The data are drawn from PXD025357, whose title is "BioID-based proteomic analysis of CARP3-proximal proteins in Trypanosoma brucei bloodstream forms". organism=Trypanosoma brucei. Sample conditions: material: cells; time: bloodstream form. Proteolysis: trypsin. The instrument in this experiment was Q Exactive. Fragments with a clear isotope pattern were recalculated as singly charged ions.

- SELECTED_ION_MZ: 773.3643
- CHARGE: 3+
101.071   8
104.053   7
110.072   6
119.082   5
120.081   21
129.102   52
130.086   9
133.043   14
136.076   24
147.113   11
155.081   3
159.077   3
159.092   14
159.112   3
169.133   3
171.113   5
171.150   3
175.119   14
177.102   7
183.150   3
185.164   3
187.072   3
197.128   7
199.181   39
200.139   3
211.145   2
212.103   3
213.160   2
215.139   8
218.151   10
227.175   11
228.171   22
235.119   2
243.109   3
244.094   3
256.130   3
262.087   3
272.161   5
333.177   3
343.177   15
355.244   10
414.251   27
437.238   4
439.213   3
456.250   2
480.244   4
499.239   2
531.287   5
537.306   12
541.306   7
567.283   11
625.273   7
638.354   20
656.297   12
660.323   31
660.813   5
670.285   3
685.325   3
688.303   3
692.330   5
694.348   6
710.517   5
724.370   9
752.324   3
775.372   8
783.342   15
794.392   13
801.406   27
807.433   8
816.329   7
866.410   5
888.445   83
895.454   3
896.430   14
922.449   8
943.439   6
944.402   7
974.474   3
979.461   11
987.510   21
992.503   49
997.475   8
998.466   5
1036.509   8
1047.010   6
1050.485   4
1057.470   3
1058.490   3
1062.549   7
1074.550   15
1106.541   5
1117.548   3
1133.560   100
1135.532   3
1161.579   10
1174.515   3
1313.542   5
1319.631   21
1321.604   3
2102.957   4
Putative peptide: GFPHGEGTLTC[Carbamidomethyl]SSVSYTGSFVK
Posterior probability: 99%
Protein match: MORN repeat (Tb03.26J7.480, Q580L5)
Peaks accounted for:
110.07 → immonium H
120.08 → immonium F
129.10 → y1-H2O+
130.09 → y1-NH3+
133.04 → immonium C(cam)
136.08 → immonium Y
147.11 → y1+
177.10 → a2+
197.13 → y3++
228.17 → y2-H2O+
244.09 → GEG internal
272.16 → GTL internal
439.21 → b4+
499.24 → b10++
537.31 → y5+
625.27 → b6+
638.35 → y6+
783.34 → b8+
801.41 → y7+
888.45 → y8+
896.43 → b9+
979.46 → b10-H2O+
987.51 → y9+
997.48 → b10+
1074.55 → y10+
1161.58 → y11+
1313.54 → b13-H2O+
1321.60 → y12+